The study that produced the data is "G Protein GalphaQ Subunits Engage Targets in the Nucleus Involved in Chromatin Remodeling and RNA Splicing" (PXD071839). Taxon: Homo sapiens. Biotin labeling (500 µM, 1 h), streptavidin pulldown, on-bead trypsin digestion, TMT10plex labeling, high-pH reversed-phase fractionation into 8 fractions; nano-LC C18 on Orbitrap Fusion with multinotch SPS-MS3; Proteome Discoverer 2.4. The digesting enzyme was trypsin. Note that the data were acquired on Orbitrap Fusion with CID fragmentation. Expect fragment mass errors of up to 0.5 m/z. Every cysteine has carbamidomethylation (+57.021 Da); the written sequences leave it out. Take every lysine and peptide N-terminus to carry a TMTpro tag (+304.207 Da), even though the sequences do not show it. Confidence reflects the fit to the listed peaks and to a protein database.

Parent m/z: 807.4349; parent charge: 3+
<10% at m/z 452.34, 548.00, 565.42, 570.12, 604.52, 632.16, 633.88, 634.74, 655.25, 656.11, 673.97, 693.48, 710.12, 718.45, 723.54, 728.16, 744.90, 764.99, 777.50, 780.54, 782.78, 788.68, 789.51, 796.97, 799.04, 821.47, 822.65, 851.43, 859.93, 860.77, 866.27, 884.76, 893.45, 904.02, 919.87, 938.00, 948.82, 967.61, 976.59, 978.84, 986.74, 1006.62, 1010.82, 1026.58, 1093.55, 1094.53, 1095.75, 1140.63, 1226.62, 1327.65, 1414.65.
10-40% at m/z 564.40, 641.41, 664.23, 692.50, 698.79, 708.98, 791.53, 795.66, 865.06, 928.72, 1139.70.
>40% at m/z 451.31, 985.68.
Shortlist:
* FLVSCDISTSGQEQIK	very strong
Theoretical neutral mass: 2419.2914 Da
Precursor mass error: -3.5 ppm
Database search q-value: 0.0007
Species: Homo sapiens
Peak labels:
451.31,y(1)
564.40,y(2)
641.41,y(9)^2
664.23,b(9)^2
692.50,y(3)
693.48,y(3) isotope
698.79,b(10)-18^2
723.54,a(4)
791.53,b(12)-18^2
821.47,y(4)
822.65,y(4) isotope
865.06,b(13)^2
893.45,b(5)-18
928.72,y(14)^2
985.68,b(15)^2
1006.62,y(6)
1026.58,b(6)
1093.55,y(7)
1139.70,b(7)
1140.63,b(7) isotope
1226.62,b(8)
1327.65,b(9)
1414.65,b(10)